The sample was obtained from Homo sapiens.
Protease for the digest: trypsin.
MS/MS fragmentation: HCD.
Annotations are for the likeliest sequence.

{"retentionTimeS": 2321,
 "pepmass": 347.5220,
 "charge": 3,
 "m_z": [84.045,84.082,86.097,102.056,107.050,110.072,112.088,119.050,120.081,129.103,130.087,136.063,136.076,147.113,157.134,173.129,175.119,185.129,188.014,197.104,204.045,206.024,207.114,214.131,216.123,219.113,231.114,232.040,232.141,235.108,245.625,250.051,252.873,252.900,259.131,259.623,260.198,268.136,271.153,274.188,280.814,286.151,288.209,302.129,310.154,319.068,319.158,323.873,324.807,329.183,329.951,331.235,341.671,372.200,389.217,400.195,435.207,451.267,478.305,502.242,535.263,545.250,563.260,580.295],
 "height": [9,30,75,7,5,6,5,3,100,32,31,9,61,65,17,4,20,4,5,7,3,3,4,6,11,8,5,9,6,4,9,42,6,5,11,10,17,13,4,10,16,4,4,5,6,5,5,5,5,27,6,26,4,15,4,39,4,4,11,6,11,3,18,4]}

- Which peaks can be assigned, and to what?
  y1 147.11
y2 260.20
y3 331.24
y4 478.31
b2 214.13
b3 271.15
b4 400.20
b5 563.26
y1-H2O 129.10
y1-NH3 130.09
b2-NH3 197.10
b5-H2O 545.25
a4 372.20
a5 535.26
AI-CO internal 157.13
AI internal 185.13
FA internal 219.11
Imm-E-H2O 84.05
Imm-K-NH3 84.08
Imm-L/I 86.10
Imm-E 102.06
Imm-R-NH3 112.09
Imm-F 120.08
Imm-Y 136.08

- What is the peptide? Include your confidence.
  GRGEYFAIK
Match probability: 0.99
Other possibilities: none

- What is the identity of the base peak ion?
  It is Imm-F at m/z 120.081: the immonium ion of phenylalanine.